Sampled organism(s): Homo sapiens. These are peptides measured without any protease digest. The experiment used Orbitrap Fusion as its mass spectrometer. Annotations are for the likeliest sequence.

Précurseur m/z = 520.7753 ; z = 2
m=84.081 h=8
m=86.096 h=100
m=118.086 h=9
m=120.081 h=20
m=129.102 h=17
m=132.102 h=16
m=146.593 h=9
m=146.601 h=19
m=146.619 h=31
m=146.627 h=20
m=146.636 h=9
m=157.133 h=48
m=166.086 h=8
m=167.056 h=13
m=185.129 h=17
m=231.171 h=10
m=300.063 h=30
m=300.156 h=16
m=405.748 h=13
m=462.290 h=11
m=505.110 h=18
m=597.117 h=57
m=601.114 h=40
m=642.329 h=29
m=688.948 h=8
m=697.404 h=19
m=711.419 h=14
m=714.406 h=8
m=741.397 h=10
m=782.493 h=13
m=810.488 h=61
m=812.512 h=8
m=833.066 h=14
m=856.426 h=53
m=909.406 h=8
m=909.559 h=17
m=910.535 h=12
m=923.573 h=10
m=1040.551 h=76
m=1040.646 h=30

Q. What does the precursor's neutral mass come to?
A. The neutral mass is 1039.536 Da, from (m/z − 1.00728) × 2.

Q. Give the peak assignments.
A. y1 (166.086) | y5 (642.329) | y6 (741.397) | y7 (856.426) | b2 (185.129) | b3 (300.156) | a2 (157.133) | p (1040.551) | immonium K-NH3 (84.081) | immonium L/I (86.096) | immonium F (120.081)

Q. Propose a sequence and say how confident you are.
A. ALDVSFNKF
Probability: 99%

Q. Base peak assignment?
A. mz=86.096; ion=immonium L/I; description=the immonium ion of leucine or isoleucine